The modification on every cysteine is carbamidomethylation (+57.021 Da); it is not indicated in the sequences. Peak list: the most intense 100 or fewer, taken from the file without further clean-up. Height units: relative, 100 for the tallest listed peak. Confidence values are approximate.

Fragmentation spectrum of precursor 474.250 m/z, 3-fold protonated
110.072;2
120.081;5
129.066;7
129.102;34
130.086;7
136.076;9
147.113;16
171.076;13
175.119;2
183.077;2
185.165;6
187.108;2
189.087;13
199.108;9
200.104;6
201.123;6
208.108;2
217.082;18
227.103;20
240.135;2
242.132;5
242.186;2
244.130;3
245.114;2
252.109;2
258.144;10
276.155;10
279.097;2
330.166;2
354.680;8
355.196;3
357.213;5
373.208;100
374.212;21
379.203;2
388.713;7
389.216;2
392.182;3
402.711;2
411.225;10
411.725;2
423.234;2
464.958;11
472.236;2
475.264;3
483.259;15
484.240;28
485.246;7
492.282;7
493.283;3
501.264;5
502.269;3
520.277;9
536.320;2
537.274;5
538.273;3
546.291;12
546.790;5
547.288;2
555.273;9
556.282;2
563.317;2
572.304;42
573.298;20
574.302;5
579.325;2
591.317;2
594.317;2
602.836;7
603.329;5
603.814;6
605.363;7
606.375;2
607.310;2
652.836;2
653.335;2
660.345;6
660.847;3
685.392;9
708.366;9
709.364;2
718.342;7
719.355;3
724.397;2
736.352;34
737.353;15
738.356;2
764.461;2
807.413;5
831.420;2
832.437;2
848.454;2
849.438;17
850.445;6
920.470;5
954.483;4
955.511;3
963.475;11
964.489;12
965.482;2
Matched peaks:
129.102 → y1-H2O
130.086 → y1-NH3
136.076 → immonium Y
147.113 → y1
187.108 → y3++
189.087 → a2
199.108 → PE-CO internal
200.104 → AQ internal
217.082 → b2
227.103 → PE internal
242.132 → y4-H2O++
242.186 → IK internal
244.130 → KD internal
258.144 → y2-H2O
276.155 → y2
279.097 → DY internal
330.166 → b3
355.196 → y3-H2O
357.213 → DIK internal
373.208 → y3
374.212 → y3 isotope
392.182 → DYL internal
483.259 → y4-H2O
484.240 → y4-NH3
485.246 → y4-NH3 isotope
501.264 → y4
502.269 → y4 isotope
520.277 → IKDY internal
546.291 → y9++
546.790 → y9++ isotope
547.288 → y9++ 2nd isotope
555.273 → b5-H2O
556.282 → b5-H2O isotope
572.304 → y5
594.317 → y10-NH3++
602.836 → y10++
660.345 → y11++
660.847 → y11++ isotope
685.392 → y6
718.342 → b6-H2O
736.352 → b6
737.353 → b6 isotope
738.356 → b6 2nd isotope
831.420 → b7-H2O
848.454 → y7
849.438 → b7
850.445 → b7 isotope
920.470 → b8
963.475 → y8
Best match: TDIKDYLAQPEK
Confidence: confident, 99%
PTMs: none
Chemical formula: C63H101N15O22
Intensity explained: 72%
Bond coverage: 11 of 11
Protein match: NAD-capped RNA hydrolase NUDT12 (NUDT12, Q9BQG2)
Neutral mass: 1419.728 Da
Order not shown by the fragments: none

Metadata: The analysed material came from Homo sapiens. Fragmentation was done with HCD.